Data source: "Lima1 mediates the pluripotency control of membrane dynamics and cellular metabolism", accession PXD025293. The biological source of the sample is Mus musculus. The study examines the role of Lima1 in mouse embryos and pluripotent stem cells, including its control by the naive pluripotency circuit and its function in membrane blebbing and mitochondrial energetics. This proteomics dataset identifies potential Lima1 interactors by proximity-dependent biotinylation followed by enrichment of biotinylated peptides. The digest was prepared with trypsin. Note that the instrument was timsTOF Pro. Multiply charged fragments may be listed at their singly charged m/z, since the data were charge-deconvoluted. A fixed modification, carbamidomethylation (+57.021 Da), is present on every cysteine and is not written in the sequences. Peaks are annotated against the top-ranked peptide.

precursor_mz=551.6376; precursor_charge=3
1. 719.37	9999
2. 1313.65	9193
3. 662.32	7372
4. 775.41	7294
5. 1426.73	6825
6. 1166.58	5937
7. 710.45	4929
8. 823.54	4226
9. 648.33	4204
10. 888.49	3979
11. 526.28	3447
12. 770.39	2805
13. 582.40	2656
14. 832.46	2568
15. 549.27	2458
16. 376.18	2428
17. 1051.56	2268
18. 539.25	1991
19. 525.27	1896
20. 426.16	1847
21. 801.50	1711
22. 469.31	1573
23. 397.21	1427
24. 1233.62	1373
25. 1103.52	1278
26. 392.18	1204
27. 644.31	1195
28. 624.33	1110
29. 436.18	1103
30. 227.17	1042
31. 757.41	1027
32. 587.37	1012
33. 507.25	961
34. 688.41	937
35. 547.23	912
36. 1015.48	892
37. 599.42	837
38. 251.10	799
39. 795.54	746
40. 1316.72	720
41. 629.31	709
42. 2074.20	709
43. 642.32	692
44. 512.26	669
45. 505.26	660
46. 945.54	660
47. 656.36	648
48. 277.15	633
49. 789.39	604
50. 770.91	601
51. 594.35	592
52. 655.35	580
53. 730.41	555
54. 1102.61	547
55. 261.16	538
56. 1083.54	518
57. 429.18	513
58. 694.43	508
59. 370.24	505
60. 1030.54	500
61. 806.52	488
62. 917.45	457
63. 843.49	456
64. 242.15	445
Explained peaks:
* 397.21 = y3
* 525.27 = y4
* 662.32 = y5
* 775.41 = y6
* 888.49 = y7
* 1051.56 = y8
* 526.28 = y8++
* 1166.58 = y9
* 1313.65 = y10
* 1426.73 = y11
* 227.17 = b2
* 507.25 = y4-H2O
* 644.31 = y5-H2O
* 469.31 = b4-H2O
* 251.10 = YS internal
* 261.16 = IF internal
* 277.15 = YL internal
* 376.18 = IFD internal
* 392.18 = DYL internal
* 426.16 = FDY internal
* 429.18 = HQY internal
* 505.26 = DYLL internal
* 539.25 = IFDY internal
Top candidate: LLIFDYLLHQYSK (confidence 99%)
Calculated mass: 1651.8974 Da; Protein's organism: Mus musculus; Neutral mass: 1651.891 Da; Specificity: one end was not made by the enzyme; Order taken from the database: Y11-K13